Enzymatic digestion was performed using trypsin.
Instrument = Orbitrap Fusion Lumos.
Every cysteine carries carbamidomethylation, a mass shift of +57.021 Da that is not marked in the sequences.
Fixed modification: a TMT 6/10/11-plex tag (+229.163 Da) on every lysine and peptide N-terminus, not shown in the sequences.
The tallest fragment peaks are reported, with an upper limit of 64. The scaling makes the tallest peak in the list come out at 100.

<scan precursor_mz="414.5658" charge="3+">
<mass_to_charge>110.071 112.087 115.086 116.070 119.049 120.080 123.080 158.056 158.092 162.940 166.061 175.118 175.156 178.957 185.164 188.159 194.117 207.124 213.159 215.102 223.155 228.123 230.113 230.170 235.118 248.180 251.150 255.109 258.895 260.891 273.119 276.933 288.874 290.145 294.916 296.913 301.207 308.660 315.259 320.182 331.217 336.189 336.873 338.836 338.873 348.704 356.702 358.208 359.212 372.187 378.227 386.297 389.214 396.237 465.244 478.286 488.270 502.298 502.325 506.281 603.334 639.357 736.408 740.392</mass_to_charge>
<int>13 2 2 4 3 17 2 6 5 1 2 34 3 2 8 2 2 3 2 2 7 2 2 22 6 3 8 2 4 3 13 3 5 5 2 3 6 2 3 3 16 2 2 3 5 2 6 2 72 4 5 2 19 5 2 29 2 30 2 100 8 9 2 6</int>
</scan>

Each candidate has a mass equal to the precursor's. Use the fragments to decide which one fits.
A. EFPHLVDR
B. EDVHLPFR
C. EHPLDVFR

(A)

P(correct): 99%
Explained peaks: 175.118 [y1], 290.145 [y2], 389.214 [y3], 502.298 [y4], 639.357 [y5], 320.182 [y5++], 736.408 [y6], 359.212 [b1], 506.281 [b2], 603.334 [b3], 740.392 [b4], 158.092 [y1-NH3], 273.119 [y2-NH3], 372.187 [y3-NH3], 488.270 [b2-H2O], 331.217 [a1], 478.286 [a2], 185.164 [int(LV-CO)], 207.124 [int(PH-CO)], 213.159 [int(LV)], 215.102 [int(VD)], 223.155 [int(HL-CO)], 235.118 [int(PH)], 251.150 [int(HL)], 465.244 [int(HLVD)], 110.071 [imm(H)], 112.087 [imm(R-NH3)], 120.080 [imm(F)], 230.170 [cleaved tag]